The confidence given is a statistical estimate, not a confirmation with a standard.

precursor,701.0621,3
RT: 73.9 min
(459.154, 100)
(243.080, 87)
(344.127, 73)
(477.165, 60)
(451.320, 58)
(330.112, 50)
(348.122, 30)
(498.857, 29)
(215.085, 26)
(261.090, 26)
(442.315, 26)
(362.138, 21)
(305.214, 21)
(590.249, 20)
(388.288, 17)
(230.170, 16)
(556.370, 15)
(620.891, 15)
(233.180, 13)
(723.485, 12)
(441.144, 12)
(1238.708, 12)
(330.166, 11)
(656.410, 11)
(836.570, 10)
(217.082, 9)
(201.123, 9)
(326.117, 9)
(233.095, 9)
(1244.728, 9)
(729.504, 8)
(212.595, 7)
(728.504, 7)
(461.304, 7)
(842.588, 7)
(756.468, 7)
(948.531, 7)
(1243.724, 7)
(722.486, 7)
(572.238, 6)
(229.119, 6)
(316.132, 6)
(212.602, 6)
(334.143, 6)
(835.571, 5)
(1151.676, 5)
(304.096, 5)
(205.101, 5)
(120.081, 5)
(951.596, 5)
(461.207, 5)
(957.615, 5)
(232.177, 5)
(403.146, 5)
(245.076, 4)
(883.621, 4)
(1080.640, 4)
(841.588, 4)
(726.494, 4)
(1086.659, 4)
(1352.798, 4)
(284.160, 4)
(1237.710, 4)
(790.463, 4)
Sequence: (+42.01)-SMTDLLSAEDIK(+304.21)K(+304.21), confident, 99%
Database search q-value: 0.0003 | Species: Rattus norvegicus | Measured neutral mass: 2100.164 Da
Peak assignments:
(459.154, 100) [b4-H2O]
(243.080, 87) [b2-H2O]
(344.127, 73) [b3-H2O]
(477.165, 60) [b4]
(451.320, 58) [y1]
(330.112, 50) [internal MTD-H2O]
(348.122, 30) [internal MTD]
(498.857, 29) [y3++]
(215.085, 26) [n/a]
(261.090, 26) [b2]
(442.315, 26) [y2++]
(362.138, 21) [b3]
(305.214, 21) [intact tag]
(590.249, 20) [b5]
(388.288, 17) [n/a]
(230.170, 16) [n/a]
(556.370, 15) [y4++]
(620.891, 15) [y5++]
(233.180, 13) [n/a]
(723.485, 12) [n/a]
(441.144, 12) [n/a]
(1238.708, 12) [n/a]
(330.166, 11) [internal TDL]
(656.410, 11) [y6++]
(836.570, 10) [n/a]
(217.082, 9) [internal TD]
(201.123, 9) [internal LS]
(326.117, 9) [n/a]
(233.095, 9) [a2]
(1244.728, 9) [n/a]
(729.504, 8) [n/a]
(212.595, 7) [n/a]
(728.504, 7) [n/a]
(461.304, 7) [n/a]
(842.588, 7) [n/a]
(756.468, 7) [y8++]
(948.531, 7) [n/a]
(1243.724, 7) [n/a]
(722.486, 7) [n/a]
(572.238, 6) [b5-H2O]
(229.119, 6) [internal DL]
(316.132, 6) [n/a]
(212.602, 6) [n/a]
(334.143, 6) [a3]
(835.571, 5) [n/a]
(1151.676, 5) [n/a]
(304.096, 5) [n/a]
(205.101, 5) [n/a]
(120.081, 5) [n/a]
(951.596, 5) [n/a]
(461.207, 5) [internal MTDL]
(957.615, 5) [n/a]
(232.177, 5) [n/a]
(403.146, 5) [internal SAED]
(245.076, 4) [internal ED]
(883.621, 4) [y2]
(1080.640, 4) [n/a]
(841.588, 4) [n/a]
(726.494, 4) [n/a]
(1086.659, 4) [n/a]
(1352.798, 4) [n/a]
(284.160, 4) [n/a]
(1237.710, 4) [n/a]
(790.463, 4) [internal EDIK(+304.21)]

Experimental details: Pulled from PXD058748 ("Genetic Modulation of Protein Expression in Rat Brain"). Sample source (organism): Rattus norvegicus. The sample: material: whole brain. Digest: trypsin. Fragmentation by HCD; spectra measured on Orbitrap Fusion.